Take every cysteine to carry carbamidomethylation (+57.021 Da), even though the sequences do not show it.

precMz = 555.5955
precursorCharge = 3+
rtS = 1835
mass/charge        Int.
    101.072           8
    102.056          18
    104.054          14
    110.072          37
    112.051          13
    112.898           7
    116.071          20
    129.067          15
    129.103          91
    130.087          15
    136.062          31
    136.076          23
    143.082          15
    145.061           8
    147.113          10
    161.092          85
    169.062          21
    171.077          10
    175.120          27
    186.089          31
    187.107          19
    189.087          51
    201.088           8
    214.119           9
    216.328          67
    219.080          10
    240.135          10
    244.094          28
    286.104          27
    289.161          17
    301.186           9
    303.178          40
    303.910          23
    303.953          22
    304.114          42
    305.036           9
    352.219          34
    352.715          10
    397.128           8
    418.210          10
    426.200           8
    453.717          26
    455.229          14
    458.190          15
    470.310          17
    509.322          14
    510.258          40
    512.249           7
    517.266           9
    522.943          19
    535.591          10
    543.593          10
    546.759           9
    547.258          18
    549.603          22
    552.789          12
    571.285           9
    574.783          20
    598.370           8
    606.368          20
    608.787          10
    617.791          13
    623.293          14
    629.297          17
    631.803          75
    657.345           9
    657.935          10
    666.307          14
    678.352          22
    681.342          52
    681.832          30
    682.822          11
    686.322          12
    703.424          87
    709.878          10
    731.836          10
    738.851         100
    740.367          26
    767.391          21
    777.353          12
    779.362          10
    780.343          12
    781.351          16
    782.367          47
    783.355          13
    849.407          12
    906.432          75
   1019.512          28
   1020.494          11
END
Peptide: TSDVNEIGSSKEENR
Posterior probability: 0.99
Mods: none; Monoisotopic mass: 1663.7649 Da; Explained intensity: 39%; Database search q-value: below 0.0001; Species: Mus musculus; Measured neutral mass: 1663.765 Da; Residues whose order the peaks leave open: S9-E12
Peak identities: y1+ at 175.120, y2+ at 289.161, y3+ at 418.210, y7+ at 849.407, y8+ at 906.432, y8++ at 453.717, y9+ at 1019.512, y9++ at 510.258, y10++ at 574.783, y11++ at 631.803, y12++ at 681.342, y13++ at 738.851, y14++ at 782.367, b2+ at 189.087, b3+ at 304.114, y11-NH3++ at 623.293, b2-H2O+ at 171.077, b3-H2O+ at 286.104, a2+ at 161.092, internal DVNE at 458.190, E immonium at 102.056

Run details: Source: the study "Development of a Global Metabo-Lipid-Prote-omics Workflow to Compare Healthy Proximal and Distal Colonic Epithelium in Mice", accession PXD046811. Taxonomy: Mus musculus. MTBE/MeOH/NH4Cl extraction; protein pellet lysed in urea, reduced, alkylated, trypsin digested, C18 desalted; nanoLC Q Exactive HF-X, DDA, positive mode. Recorded for this sample: genotype: wild type; health: healthy. Digestion protease: trypsin. MS/MS on Q Exactive HF-X, fragmentation by HCD.